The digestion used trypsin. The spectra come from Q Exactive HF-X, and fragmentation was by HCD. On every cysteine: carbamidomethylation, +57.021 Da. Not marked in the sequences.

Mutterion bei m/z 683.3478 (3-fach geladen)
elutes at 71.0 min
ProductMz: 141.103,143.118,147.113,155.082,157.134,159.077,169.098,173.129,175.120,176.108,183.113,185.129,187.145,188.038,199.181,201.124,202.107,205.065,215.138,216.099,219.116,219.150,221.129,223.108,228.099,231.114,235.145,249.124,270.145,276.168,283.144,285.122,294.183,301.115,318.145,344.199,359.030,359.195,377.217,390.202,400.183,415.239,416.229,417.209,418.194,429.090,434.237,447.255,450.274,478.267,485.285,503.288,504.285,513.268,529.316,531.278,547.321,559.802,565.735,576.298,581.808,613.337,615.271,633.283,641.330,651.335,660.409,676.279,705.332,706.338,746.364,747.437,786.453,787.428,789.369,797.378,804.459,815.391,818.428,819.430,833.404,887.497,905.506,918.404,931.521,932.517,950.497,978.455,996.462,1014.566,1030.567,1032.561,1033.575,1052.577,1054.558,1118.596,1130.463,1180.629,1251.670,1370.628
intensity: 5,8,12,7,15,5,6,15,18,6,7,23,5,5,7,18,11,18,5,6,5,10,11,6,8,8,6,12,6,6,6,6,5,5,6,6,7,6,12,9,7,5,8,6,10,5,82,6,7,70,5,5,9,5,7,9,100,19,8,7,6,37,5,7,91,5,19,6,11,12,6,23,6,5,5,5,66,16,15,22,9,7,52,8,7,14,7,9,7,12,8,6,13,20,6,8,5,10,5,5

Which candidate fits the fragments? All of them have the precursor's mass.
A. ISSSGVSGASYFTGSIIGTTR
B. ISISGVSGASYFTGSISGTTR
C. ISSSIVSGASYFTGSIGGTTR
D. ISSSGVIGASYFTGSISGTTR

Answer: A
How many b and y ions match? 15 for A, 6 for B, 5 for C and 6 for D.

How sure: 0.99
Fragment assignments: internal AS = 159.077, a2 = 173.129, y1 = 175.120, b2-H2O = 183.113, b2 = 201.124, internal SGA = 216.099, internal FT-CO = 221.129, internal FT-H2O = 231.114, internal FT = 249.124, b3-H2O = 270.145, y2 = 276.168, internal TGSI = 359.195, y3 = 377.217, y4-H2O = 416.229, y4-NH3 = 417.209, y4 = 434.237, b6-H2O = 513.268, b6 = 531.278, y5 = 547.321, y6 = 660.409, b9 = 746.364, y7 = 747.437, y8-H2O = 786.453, y8-NH3 = 787.428, y8 = 804.459, b10-H2O = 815.391, b10 = 833.404, y9-H2O = 887.497, y9 = 905.506, b11-H2O = 978.455, b11 = 996.462, y10 = 1052.577, b15-H2O = 1370.628
Likely also present: IAFTLLEEAQTK (2+), giving y1 = 147.113, b2 = 185.129, y4 = 447.255, y5 = 576.298, y7 = 818.428, y9 = 1032.561